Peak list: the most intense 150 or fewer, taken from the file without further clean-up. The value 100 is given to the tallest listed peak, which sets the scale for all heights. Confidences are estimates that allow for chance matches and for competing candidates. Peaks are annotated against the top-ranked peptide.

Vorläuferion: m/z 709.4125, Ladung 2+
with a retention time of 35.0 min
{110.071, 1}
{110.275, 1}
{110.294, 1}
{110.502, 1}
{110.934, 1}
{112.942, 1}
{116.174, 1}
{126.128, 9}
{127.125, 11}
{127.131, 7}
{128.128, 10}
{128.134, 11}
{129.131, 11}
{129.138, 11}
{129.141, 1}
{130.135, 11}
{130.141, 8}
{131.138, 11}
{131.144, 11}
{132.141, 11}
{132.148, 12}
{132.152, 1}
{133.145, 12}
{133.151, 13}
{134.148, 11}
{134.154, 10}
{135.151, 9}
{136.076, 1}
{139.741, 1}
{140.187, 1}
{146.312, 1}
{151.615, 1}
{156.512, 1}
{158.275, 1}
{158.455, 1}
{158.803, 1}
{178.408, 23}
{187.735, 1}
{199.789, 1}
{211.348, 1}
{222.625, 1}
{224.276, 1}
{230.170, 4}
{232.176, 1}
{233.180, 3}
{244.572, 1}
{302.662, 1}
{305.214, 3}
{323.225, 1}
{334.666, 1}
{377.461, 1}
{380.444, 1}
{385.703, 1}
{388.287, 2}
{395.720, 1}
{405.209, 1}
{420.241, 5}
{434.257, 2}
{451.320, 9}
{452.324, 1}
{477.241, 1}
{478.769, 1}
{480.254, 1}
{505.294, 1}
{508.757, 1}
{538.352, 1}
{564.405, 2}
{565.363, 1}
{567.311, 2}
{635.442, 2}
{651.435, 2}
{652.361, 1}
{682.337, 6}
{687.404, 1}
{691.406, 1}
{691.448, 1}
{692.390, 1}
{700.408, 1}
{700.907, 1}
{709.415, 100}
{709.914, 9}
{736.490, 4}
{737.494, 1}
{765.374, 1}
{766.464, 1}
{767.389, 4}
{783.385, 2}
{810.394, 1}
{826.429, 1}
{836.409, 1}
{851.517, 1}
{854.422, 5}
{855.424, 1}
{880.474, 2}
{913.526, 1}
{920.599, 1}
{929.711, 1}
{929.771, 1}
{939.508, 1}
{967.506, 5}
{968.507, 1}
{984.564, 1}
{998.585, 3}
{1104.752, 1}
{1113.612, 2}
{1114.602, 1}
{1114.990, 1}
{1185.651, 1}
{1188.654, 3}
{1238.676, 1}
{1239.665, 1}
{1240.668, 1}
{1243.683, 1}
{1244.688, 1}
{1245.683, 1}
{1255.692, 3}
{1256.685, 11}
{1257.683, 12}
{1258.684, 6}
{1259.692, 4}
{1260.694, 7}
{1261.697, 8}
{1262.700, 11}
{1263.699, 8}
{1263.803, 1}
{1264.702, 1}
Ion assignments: [(709.415, "p 2+"), (133.151, "tag reporter"), (133.145, "tag reporter"), (132.148, "tag reporter"), (127.125, "tag reporter"), (128.134, "tag reporter"), (132.141, "tag reporter"), (134.148, "tag reporter"), (130.135, "tag reporter"), (131.144, "tag reporter"), (131.138, "tag reporter"), (129.138, "tag reporter"), (129.131, "tag reporter"), (128.128, "tag reporter"), (134.154, "tag reporter"), (126.128, "tag reporter"), (451.320, "y1"), (135.151, "tag reporter"), (709.914, "p 2+ M+1"), (130.141, "tag reporter"), (127.131, "tag reporter"), (682.337, "b3"), (967.506, "b6"), (420.241, "b1"), (854.422, "b5"), (736.490, "y4"), (305.214, "whole tag"), (998.585, "y6"), (564.405, "y2"), (635.442, "y3"), (783.385, "b4"), (567.311, "b2"), (700.408, "p-H2O 2+"), (826.429, "a5"), (851.517, "y5"), (939.508, "a6"), (855.424, "b5 M+1"), (836.409, "b5-H2O"), (700.907, "p-H2O 2+ M+1"), (765.374, "b4-H2O"), (129.141, "tag reporter"), (968.507, "b6 M+1"), (452.324, "y1 M+1"), (737.494, "y4 M+1"), (132.152, "tag reporter")]
Call: (+304.21)-DFDTALK(+304.21)
How sure: 0.99
Modifications: a TMTpro tag on the N-terminus and a TMTpro tag on K7; Chemical formula: C52[13C]14H106N10[15N]4O19; Monoisotopic mass: 1416.8110 Da; Explained intensity: 70%; Cleavages seen: 6 of 6; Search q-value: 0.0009; From protein: Stress-induced-phosphoprotein 1 (STIP1, P31948); Residues: 240-246; Taxon: Homo sapiens; Order not fixed by the main ion series: none

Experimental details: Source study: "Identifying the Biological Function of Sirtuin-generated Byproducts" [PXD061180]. Source species: Homo sapiens. Conditions of this sample: strain: HCT116; material: cell lysate; extract: soluble fraction after 48-58 °C heat gradient; multiplexed treatments: water control, O-acetyl-ADP-ribose, ADP-ribose, nicotinamide, NAD, AMP (1 mM each). Proteins were proteolysed with trypsin. MS2 spectra: HCD, acquired on Orbitrap Fusion Lumos.